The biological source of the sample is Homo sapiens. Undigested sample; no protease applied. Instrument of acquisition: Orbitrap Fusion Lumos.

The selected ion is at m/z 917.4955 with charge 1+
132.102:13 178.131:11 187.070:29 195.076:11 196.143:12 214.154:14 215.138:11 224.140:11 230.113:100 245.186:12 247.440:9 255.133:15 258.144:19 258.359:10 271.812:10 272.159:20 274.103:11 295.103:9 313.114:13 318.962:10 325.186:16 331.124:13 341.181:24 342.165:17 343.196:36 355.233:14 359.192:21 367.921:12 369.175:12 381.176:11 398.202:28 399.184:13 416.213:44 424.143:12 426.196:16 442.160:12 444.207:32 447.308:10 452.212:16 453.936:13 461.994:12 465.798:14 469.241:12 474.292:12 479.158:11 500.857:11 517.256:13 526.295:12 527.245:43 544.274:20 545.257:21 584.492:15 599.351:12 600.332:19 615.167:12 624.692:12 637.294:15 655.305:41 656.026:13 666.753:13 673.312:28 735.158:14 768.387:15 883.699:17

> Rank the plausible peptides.
GESGLTQLL (almost certain, 99%)

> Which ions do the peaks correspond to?
416.213 a(5)
527.245 b(6)-H2O
655.305 b(7)-H2O
343.196 int(LTQ)
444.207 b(5)
187.070 b(2)
673.312 b(7)
359.192 int(SGLT)
545.257 b(6)
272.159 int(GLT)
258.144 int(SGL)
426.196 b(5)-H2O
325.186 int(LTQ-H2O)
768.387 b(8)-H2O
355.233 y(3)-H2O
313.114 b(4)-H2O
331.124 b(4)
132.102 y(1)
474.292 y(4)
245.186 y(2)
274.103 b(3)

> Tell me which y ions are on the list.
y1, y2 and y4.

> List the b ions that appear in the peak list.
b2, b3, b4, b5, b6 and b7.